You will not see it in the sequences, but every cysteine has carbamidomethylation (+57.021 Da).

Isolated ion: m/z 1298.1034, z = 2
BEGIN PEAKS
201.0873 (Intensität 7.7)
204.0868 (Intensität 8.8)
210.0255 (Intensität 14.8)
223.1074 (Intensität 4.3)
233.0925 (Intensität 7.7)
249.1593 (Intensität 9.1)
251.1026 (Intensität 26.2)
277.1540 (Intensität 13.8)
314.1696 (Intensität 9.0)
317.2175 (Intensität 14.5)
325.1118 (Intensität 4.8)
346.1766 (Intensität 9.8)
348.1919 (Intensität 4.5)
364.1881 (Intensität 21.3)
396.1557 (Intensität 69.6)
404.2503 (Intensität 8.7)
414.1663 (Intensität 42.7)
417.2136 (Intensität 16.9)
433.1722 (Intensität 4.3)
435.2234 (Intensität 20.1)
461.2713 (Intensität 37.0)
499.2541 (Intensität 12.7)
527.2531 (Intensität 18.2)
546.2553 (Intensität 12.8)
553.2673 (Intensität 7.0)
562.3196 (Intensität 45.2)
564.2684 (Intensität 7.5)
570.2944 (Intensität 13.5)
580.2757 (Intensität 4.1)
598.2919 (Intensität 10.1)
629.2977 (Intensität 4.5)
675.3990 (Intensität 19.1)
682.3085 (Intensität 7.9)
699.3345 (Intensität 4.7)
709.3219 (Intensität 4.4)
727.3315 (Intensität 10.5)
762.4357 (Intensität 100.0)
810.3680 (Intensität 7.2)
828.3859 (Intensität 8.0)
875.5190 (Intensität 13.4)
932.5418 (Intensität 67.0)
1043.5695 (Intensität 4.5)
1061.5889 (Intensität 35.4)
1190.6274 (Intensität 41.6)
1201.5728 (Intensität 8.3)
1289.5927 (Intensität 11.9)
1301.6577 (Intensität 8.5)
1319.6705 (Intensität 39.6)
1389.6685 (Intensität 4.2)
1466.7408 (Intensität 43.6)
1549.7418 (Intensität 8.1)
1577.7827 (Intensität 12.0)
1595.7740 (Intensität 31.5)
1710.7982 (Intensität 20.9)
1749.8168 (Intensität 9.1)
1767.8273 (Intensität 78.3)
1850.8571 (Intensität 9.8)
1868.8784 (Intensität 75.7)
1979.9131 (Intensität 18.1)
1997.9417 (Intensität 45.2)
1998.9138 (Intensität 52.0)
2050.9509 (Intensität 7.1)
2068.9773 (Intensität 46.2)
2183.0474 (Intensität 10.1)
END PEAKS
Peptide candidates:
1. YSYLAETGDEFEEEGISLTGSGIK | very high
Mods: none; Molecular formula: C114H171N25O44; Precursor error: +0.4 ppm; Neutral mass: 2594.192 Da; Stretches of unproven order: Y1-S2, G22-K24
Peak annotations: y8 762.4357, y17 1767.8273, y18 1868.8784, b3-H2O 396.1557, y10 932.5418, y20 2068.9773, y6 562.3196, y14 1466.7408, b3 414.1663, y12 1190.6274, y13 1319.6705, y5 461.2713, y11 1061.5889, y15 1595.7740, b2 251.1026, int(SYL) 364.1881, y16 1710.7982, int(SYLA) 435.2234, y7 675.3990, b4 527.2531, y19-H2O 1979.9131, y3 317.2175, int(YL) 277.1540, a5 570.2944, y9 875.5190, a4 499.2541, y15-H2O 1577.7827, precursor-NH3++ 1289.5927, b6 727.3315, b5 598.2919, int(SYL-H2O) 346.1766, y18-H2O 1850.8571, int(YL-CO) 249.1593, y17-H2O 1749.8168, int(LAE) 314.1696, y4 404.2503, y13-H2O 1301.6577, b7 828.3859, b2-H2O 233.0925, int(AE) 201.0873, b7-H2O 810.3680, y20-H2O 2050.9509, a6 699.3345, int(YLA) 348.1919, y11-H2O 1043.5695, b6-H2O 709.3219, a2 223.1074, b5-H2O 580.2757

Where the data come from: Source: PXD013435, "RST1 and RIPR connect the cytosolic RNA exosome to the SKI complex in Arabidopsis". The origin of the sample is Arabidopsis thaliana. Experimental condition: strain: Col-0; material: flower buds. Peptides were produced with trypsin as the protease. The measurements were made on Q Exactive.